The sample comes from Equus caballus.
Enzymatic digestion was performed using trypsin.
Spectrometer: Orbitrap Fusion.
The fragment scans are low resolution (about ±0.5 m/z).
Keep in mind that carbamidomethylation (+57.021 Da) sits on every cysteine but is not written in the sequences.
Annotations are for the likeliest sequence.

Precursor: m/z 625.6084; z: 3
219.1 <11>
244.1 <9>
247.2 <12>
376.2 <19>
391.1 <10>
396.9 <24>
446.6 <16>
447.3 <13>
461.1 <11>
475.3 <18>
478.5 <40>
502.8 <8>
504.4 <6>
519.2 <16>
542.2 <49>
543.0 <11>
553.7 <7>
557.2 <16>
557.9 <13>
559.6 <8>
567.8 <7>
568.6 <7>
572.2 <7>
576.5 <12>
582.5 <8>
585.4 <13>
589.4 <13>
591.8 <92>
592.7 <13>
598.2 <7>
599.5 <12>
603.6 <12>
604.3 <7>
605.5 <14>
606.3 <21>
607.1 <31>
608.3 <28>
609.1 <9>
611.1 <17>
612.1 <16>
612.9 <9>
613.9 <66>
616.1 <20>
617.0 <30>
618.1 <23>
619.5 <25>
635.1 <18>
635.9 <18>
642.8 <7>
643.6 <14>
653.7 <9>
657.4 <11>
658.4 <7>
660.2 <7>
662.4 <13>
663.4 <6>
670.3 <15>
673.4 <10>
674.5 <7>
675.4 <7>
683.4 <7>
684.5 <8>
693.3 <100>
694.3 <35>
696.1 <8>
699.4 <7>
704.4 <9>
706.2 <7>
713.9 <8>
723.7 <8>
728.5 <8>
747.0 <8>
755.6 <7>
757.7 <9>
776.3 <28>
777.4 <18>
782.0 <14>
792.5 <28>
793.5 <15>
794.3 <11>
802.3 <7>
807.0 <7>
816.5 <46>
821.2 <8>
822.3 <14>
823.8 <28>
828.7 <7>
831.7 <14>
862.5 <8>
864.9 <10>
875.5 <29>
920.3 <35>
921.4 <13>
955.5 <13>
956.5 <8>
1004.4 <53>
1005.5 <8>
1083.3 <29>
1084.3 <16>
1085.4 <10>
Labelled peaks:
y(2) +PK	244.1
y(3) +F	391.1
y(4) +Q	519.2
y(5) +S	606.3
y(6) +S	693.3
y(7) +V	792.5
y(8) +Y	955.5
y(8)²⁺	478.5
y(10)²⁺ +DV	585.4
b(6)	706.2
b(7) +D	821.2
b(8) +V	920.3
b(9) +Y	1083.3
b(9)²⁺	542.2
b(10)²⁺ +V	591.8
b(14)²⁺	816.5
b(15)²⁺ +P	864.9
y(6)-H2O	675.4
y(6) M+1	694.3
y(7) M+1	793.5
b(8) M+1	921.4
y(8) M+1	956.5
b(9) M+1	1084.3
Likeliest peptide: GEDQEM(ox)DVYVSSQFPK
ID confidence: confident
Modifications: oxidation on M6 | Formula: C80H119N19O31S | Calculated mass: 1873.8040 Da | Matched intensity: 37% | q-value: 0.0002 | Observed mass: 1873.803 Da